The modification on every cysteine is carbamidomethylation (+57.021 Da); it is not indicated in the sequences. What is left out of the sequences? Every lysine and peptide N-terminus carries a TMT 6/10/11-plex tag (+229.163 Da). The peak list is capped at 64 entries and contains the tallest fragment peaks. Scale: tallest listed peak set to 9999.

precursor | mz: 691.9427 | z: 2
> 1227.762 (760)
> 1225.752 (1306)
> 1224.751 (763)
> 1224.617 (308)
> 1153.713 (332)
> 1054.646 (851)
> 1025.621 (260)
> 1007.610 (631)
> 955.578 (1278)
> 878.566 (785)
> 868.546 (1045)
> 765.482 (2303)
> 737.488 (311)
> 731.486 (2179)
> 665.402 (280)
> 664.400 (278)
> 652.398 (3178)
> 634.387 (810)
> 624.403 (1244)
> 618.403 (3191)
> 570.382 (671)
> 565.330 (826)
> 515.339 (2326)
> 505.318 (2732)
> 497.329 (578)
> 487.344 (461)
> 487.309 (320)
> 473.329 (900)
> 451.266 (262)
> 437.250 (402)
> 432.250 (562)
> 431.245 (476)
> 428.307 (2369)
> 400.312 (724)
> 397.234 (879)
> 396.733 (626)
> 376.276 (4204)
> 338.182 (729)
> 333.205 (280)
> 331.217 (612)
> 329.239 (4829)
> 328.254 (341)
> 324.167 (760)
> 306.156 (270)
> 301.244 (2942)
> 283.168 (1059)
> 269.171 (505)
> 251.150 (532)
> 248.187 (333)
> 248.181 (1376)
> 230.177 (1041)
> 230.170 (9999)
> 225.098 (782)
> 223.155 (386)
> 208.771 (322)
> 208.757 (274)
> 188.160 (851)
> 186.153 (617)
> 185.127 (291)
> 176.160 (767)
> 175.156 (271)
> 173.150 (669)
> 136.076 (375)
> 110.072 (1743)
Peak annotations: 110.072 [imm. H] | 223.155 [HL-CO internal] | 225.098 [SH internal] | 230.170 [intact tag] | 251.150 [HL internal] | 301.244 [a1] | 306.156 [VSH-H2O internal] | 324.167 [VSH internal] | 329.239 [b1] | 338.182 [SHL internal] | 376.276 [y1] | 400.312 [a2] | 428.307 [b2] | 437.250 [VSHL internal] | 451.266 [SHLI internal] | 487.309 [y2-H2O] | 487.344 [a3] | 497.329 [b3-H2O] | 505.318 [y2] | 515.339 [b3] | 618.403 [y3] | 624.403 [a4] | 634.387 [b4-H2O] | 652.398 [b4] | 731.486 [y4] | 737.488 [a5] | 765.482 [b5] | 868.546 [y5] | 878.566 [b6] | 955.578 [y6] | 1007.610 [b7] | 1054.646 [y7]
Best candidate: VVSHLIEK
Assignment confidence: 0.99
PTMs: only the fixed ones
Formula: C58[13C]8H113N13[15N]2O16
Calculated mass: 1381.8699 Da
Precursor mass error: +0.7 ppm
Intensity explained: 74%
Bonds covered: 7 of 7
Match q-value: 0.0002
Taxon: Homo sapiens
Observed mass: 1381.871 Da

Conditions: The sample originates from Homo sapiens. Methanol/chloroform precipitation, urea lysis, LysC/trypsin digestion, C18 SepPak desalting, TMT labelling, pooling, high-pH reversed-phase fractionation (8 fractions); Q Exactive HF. The sample: run type: fraction series; material: cells; fraction: 6. Cleavage enzyme: trypsin. Fragmentation: HCD; instrument: Q Exactive HF.